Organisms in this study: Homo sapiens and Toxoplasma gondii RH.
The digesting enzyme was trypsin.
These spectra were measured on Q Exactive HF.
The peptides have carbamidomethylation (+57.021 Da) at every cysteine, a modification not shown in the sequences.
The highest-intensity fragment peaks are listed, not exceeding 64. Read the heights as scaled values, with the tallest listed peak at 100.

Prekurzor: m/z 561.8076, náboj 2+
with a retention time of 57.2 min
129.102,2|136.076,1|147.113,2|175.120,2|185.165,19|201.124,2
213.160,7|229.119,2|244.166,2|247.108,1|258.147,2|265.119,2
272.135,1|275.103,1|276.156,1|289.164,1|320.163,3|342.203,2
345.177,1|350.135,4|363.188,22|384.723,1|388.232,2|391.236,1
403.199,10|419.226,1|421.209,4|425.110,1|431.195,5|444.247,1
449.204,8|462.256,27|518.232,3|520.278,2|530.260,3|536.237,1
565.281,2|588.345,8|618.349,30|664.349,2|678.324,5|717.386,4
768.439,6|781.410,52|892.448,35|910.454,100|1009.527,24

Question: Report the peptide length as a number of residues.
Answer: 10 residues in total.

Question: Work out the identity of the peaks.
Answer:
147.113  y1 +K
276.156  y2 +E
363.188  y3 +S
462.256  y4 +V
618.349  y6 +GV
781.410  y7 +Y
910.454  y8 +E
1009.527  y9 +V
213.160  b2 +LV
342.203  b3 +E
129.102  y1-H2O
258.147  y2-H2O
345.177  y3-H2O
444.247  y4-H2O
892.448  y8-H2O
185.165  a2
201.124  internal VE-CO
229.119  internal VE
320.163  internal YGV
350.135  internal EYG
449.204  internal VEYG
136.076  imm Y

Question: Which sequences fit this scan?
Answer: LVEYGVVSEK
How sure: almost certain
Alternatives: none found

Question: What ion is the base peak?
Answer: That peak, m/z 910.454, is y8: the last 8 residues (EYGVVSEK), charge 1+.

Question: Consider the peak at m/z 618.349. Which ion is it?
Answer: m/z 618.349 is assigned as y6, that is, the last 6 residues (GVVSEK), charge 1+.

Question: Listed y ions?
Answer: y1, y2, y3, y4, y6, y7, y8 and y9.